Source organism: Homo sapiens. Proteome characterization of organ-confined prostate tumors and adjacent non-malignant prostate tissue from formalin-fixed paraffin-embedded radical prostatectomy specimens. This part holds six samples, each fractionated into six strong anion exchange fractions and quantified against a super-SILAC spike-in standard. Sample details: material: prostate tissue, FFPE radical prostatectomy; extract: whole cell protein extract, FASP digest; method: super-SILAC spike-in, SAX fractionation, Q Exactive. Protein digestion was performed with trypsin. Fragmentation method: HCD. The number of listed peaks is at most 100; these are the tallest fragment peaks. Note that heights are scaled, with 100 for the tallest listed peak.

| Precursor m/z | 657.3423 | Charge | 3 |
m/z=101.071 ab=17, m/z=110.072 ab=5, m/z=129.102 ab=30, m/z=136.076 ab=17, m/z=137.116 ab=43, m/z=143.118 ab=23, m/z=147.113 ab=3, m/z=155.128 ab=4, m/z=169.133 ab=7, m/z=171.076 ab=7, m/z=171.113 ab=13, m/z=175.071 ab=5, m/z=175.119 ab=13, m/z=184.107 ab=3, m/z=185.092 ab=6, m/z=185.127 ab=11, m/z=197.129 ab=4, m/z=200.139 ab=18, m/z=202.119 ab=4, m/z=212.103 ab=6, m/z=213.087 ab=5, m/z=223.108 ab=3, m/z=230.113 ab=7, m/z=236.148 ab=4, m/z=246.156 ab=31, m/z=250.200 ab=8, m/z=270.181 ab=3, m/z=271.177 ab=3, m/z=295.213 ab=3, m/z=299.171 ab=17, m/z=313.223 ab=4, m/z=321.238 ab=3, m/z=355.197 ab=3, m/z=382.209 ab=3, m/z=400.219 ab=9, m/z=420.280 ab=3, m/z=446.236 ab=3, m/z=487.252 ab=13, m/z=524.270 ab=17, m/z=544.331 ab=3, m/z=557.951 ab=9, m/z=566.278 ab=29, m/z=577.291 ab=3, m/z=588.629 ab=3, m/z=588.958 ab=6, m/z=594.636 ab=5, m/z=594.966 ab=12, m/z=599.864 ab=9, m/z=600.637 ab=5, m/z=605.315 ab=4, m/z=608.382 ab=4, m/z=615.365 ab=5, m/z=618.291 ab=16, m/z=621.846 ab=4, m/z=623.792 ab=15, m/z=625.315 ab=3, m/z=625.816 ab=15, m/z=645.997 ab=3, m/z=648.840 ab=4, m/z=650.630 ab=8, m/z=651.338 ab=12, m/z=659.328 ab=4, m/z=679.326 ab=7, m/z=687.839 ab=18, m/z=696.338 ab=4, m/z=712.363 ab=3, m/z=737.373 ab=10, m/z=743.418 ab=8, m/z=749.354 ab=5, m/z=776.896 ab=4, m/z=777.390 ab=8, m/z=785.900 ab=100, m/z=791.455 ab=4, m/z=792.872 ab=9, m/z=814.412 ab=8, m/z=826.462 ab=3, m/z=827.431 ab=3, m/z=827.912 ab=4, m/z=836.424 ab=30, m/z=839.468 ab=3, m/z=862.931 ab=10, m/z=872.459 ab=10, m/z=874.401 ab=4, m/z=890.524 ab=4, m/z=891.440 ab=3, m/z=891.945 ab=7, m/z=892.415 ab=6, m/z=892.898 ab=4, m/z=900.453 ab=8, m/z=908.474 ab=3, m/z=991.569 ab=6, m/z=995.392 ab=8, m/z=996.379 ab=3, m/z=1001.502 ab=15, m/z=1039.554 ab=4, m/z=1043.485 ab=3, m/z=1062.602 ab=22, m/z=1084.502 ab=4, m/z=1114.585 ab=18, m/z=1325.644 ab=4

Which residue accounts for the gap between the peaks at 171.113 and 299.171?
Observed 128.058, residue mass 128.059, matched to glutamine (Q).

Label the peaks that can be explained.
175.119 -> y(1)+ +R, 246.156 -> y(2)+ +A, 446.236 -> y(4)+ +AE, 566.278 -> y(12)++, 623.792 -> y(13)++ +D, 687.839 -> y(14)++ +K, 737.373 -> y(15)++ +V, 785.900 -> y(16)++ +P, 836.424 -> y(17)++ +T, 557.951 -> y(17)+++, 900.453 -> y(18)++ +Q, 600.637 -> y(18)+++, 171.113 -> b(2)+ +GL, 299.171 -> b(3)+ +Q, 400.219 -> b(4)+ +T, 839.468 -> b(8)+, 862.931 -> b(18)++, 1043.485 -> y(11)-NH3+, 679.326 -> y(14)-NH3++, 776.896 -> y(16)-H2O++, 777.390 -> y(16)-NH3++, 827.912 -> y(17)-NH3++, 891.440 -> y(18)-H2O++, 891.945 -> y(18)-NH3++, 382.209 -> b(4)-H2O+, 143.118 -> a(2)+, 271.177 -> a(3)+, 651.338 -> p-H2O+++, 169.133 -> int. PV-CO, 197.129 -> int. PV, 202.119 -> int. QT-CO, 212.103 -> int. QT-H2O, 230.113 -> int. QT, 101.071 -> imm Q

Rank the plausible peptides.
GLQTPVKDAGGGTGREAEAR - 0.99